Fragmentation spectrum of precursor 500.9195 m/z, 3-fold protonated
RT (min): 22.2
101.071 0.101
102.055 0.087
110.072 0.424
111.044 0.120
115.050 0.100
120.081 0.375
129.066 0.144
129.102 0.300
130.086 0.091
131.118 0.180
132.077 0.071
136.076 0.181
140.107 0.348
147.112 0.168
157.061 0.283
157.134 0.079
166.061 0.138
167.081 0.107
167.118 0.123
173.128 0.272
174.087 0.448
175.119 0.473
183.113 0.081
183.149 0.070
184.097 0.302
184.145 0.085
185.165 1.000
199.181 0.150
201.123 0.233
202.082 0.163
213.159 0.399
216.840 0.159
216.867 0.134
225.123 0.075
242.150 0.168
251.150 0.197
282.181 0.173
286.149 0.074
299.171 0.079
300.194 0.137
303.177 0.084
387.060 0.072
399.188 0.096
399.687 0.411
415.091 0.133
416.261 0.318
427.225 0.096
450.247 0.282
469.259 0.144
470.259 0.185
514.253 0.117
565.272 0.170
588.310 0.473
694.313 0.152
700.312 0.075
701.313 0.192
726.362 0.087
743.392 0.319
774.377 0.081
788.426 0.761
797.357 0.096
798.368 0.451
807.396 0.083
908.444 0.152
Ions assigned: 175.119 = y1 +R, 303.177 = y2 +Q, 450.247 = y3 +F, 565.272 = y4 +D, 694.313 = y5 +E, 807.396 = y6 +L, 908.444 = y7 +T, 286.149 = y2-NH3, 514.253 = y8-H2O++, 101.071 = imm. Q, 102.055 = imm. E, 110.072 = imm. H, 120.081 = imm. F
Top hit: NK[Succinyl]IHTLEDFQR
Assignment confidence: very strong, 99%
Could also be: none
Mods: succinylation on K2
Elemental formula: C65H101N19O22
Cleavages seen: 7 of 10
Protein match: 3-hydroxyacyl-CoA dehydrogenase type-2 (Hsd17b10, O08756)
Protein positions: 106-116
Species: Mus musculus
Precursor neutral mass: 1499.737 Da

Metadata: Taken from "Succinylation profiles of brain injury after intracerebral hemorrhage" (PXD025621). Taxon: Mus musculus. Sample details: strain: C57BL/6; material: brain tissue; treatment: sham (saline injection); time: 3 days after surgery; extract: succinyllysine-enriched peptides. Cleaved with trypsin. Which instrument and fragmentation? Q Exactive HF and HCD.